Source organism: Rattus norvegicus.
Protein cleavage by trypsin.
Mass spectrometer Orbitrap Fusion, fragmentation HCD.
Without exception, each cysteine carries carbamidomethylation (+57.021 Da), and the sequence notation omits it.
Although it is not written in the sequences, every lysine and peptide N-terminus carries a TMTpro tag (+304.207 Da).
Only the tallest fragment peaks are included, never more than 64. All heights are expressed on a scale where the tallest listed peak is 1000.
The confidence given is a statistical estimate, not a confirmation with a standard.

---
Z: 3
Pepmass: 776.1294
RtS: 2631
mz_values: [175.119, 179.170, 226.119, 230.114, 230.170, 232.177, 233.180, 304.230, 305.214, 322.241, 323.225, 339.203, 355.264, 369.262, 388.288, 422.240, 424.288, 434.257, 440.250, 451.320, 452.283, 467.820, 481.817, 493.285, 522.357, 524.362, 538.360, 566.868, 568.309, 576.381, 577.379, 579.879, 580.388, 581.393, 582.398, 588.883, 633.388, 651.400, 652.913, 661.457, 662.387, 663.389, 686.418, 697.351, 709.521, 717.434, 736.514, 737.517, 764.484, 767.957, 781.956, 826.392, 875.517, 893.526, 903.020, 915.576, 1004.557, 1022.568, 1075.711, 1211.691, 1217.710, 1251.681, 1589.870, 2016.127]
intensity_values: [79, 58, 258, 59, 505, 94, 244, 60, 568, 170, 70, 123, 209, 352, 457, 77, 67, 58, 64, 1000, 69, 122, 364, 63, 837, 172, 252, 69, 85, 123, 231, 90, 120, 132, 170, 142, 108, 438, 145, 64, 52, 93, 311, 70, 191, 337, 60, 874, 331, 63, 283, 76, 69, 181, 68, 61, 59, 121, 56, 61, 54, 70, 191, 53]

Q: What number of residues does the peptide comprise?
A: Number of residues: 12.

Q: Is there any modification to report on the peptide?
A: Modifications to report: none.

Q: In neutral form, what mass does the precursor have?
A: In daltons, 2325.366, from (m/z − 1.00728) × 3.

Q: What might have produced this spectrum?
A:
1. KPQLTQEELEAK: 99%

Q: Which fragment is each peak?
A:
451.320: y1
737.517: b1
522.357: y2
305.214: tag ion
651.400: y3
481.817: b3(2+)
369.262: b1(2+)
717.434: b7(2+)
764.484: y4
781.956: b8(2+)
226.119: int PQ
538.360: b4(2+)
709.521: a1
1589.870: y11
893.526: y5
652.913: b6(2+)
588.883: b5(2+)
339.203: int PQL
1022.568: y6
633.388: y3-H2O
579.879: b5-H2O(2+)
568.309: int PQLTQ
697.351: int PQLTQE
1251.681: y8
875.517: y5-H2O
903.020: b10(2+)
440.250: int PQLT
1004.557: y6-H2O
230.114: int TQ
1075.711: b4